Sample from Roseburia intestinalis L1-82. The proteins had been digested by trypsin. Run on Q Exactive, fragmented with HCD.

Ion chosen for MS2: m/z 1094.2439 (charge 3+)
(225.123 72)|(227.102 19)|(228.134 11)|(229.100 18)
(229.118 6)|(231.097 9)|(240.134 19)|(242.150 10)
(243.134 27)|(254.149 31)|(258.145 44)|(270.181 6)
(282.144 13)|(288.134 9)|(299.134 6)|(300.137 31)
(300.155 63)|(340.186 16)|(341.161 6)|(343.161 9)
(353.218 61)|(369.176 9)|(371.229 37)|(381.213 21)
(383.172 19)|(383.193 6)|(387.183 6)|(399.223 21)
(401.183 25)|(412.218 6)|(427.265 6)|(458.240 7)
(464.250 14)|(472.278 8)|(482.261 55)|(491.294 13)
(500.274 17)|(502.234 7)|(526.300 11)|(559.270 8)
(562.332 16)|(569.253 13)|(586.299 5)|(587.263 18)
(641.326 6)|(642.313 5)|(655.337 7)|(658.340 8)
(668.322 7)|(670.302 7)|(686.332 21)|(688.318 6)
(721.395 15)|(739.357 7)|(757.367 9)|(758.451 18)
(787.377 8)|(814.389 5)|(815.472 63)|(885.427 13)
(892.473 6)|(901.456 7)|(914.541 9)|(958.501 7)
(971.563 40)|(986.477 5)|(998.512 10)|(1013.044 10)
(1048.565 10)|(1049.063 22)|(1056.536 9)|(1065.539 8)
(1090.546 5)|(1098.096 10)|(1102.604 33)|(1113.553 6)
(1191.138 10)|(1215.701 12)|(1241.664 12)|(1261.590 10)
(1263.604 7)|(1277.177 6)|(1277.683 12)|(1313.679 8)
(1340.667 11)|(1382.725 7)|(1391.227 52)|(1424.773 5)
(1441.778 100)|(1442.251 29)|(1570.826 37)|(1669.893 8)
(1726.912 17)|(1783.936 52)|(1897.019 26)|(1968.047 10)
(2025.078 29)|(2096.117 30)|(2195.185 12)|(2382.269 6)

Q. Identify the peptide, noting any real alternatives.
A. ELGVTPMATWVAGALGGVEPEIMGVGPVASTRK - confident

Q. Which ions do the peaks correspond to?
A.
* 225.123 = b(2)-H2O
* 227.102 = int EP
* 228.134 = int VAG
* 229.100 = int PM
* 229.118 = int VE
* 240.134 = int GVT-H2O
* 242.150 = int GAL
* 243.134 = b(2)
* 254.149 = int VGP
* 258.145 = int GVT
* 270.181 = int LGV
* 282.144 = b(3)-H2O
* 288.134 = int TW
* 300.137 = int PMA
* 300.155 = b(3)
* 340.186 = int PEI
* 343.161 = int GGVE
* 353.218 = int VGPV
* 371.229 = a(4)
* 381.213 = b(4)-H2O
* 383.193 = int GVEP
* 399.223 = b(4)
* 401.183 = int TPMA
* 458.240 = int ATWV
* 472.278 = a(5)
* 482.261 = b(5)-H2O
* 491.294 = y(4)
* 500.274 = b(5)
* 562.332 = y(5)
* 587.263 = int PMATW
* 686.332 = int PMATWV
* 721.395 = y(14)++
* 758.451 = y(7)
* 815.472 = y(8)
* 892.473 = y(18)++
* 914.541 = y(9)
* 971.563 = y(10)
* 1013.044 = y(21)++
* 1048.565 = y(22)++
* 1049.063 = y(22)++ iso1
* 1098.096 = y(23)++
* 1102.604 = y(11)
* 1191.138 = y(24)++
* 1241.664 = y(25)++
* 1277.177 = y(26)++
* 1277.683 = y(26)++ iso1
* 1391.227 = y(28)++
* 1441.778 = y(14)
* 1570.826 = y(15)
* 1669.893 = y(16)
* 1726.912 = y(17)
* 1783.936 = y(18)
* 1897.019 = y(19)
* 1968.047 = y(20)
* 2025.078 = y(21)
* 2096.117 = y(22)
* 2195.185 = y(23)

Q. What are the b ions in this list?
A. b2, b3, b4 and b5.

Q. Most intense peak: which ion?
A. The signal at m/z 1441.778 is annotated y(14): the last 14 residues (PEIMGVGPVASTRK), charge 1+.

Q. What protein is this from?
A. Acetyl-CoA acetyltransferase (ROSINTL182_05039, C7G582), residues 274 to 306 (other genes whose proteins hold it: 1).

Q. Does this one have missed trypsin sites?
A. 1 missed: after R32.